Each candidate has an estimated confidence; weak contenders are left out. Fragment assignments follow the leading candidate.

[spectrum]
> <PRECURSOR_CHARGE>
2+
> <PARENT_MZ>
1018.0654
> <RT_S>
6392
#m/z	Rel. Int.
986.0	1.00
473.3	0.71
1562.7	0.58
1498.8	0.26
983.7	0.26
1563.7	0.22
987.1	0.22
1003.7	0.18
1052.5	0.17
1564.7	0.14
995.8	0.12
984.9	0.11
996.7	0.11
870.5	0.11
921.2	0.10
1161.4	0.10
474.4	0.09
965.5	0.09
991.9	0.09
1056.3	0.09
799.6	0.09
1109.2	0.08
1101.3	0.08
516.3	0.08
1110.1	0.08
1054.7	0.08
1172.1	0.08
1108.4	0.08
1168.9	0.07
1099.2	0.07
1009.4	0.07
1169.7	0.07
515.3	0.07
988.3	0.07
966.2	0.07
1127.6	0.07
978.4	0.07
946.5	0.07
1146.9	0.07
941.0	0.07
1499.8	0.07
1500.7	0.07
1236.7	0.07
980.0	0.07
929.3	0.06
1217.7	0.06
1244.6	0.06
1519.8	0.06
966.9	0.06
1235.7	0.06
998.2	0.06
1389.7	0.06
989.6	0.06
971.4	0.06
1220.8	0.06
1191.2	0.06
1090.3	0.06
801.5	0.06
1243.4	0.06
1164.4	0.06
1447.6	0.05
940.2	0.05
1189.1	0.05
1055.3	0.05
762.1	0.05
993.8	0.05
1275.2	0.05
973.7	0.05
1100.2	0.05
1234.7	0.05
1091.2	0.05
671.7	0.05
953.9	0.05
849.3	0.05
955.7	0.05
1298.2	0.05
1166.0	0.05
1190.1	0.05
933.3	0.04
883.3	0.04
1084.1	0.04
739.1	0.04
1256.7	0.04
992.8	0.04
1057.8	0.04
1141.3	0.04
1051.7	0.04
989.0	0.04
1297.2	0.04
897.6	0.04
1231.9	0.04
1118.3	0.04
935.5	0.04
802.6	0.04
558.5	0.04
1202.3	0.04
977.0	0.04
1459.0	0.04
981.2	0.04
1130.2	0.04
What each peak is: 473.3 [y2 +PK(+229.16)], 1052.5 [y6], 1236.7 [y8 +AI], 558.5 [b3 +(+229.16)-INT], 799.6 [b5 +LQ], 870.5 [b6 +A], 983.7 [b7 +I], 1562.7 [b11], 474.4 [y2 isotope], 1563.7 [b11 isotope]
Peptide call: (+229.16)-INTLQAIWM(+15.99)MDPK(+229.16) (fair, 70%) or (+229.16)-INTLQAIWMM(+15.99)DPK(+229.16) (speculative, 30%)
The peaks do not settle the modification site.
Protein match: Heat shock protein 75 kDa, mitochondrial (Trap1, Q9CQN1)
Protein positions: 294-306

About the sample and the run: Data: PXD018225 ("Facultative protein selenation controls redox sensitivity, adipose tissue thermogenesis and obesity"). Source species: Mus musculus. Proteolytic enzyme: trypsin. Measured on LTQ Orbitrap Velos (CID). Fragment tolerance: 0.5 m/z.